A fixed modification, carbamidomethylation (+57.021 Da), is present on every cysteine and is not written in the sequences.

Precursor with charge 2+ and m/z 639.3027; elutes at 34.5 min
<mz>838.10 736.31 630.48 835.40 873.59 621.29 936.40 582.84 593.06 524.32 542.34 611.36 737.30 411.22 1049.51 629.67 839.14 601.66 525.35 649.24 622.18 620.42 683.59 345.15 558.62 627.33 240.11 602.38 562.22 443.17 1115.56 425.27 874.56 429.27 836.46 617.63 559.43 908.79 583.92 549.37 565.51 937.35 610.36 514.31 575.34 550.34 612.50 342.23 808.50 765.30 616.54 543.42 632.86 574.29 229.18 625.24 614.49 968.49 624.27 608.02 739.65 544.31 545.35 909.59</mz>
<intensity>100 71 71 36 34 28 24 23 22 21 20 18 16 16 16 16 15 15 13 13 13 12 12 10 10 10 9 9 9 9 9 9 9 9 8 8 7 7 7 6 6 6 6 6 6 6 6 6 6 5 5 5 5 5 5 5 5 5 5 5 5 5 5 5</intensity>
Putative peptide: IDLTVSSDHFSG
Reliability: almost certain, 99%
PTMs: none; Calculated monoisotopic mass: 1276.5935 Da; Precursor mass error: -2.1 ppm; Matched intensity: 47%; Bond coverage: 9 of 11; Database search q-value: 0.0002; Observed mass: 1276.591 Da; Cleavage: one end was not made by the enzyme; Residues whose order the peaks leave open: D8-H9, S11-G12
Labelled peaks:
736.31  y7
630.48  p-H2O^2
835.40  y8
936.40  y9
582.84  y11^2
524.32  b5-H2O
542.34  b5
611.36  b6-H2O
737.30  y7 iso1
1049.51  y10
649.24  y6
562.22  y5
443.17  b4
1115.56  b10
425.27  b4-H2O
429.27  y4-H2O
836.46  y8 iso1
937.35  y9 iso1
514.31  a5
612.50  b6-H2O iso1
342.23  b3
543.42  b5 iso1
229.18  b2
968.49  b9

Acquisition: Sample conditions: run type: standard; material: synthetic tryptic peptide pool. Instrument used: Orbitrap Fusion ETD. Fragmentation used: CID. Fragment tolerance: 0.5 m/z. Origin: chemical peptide synthesis.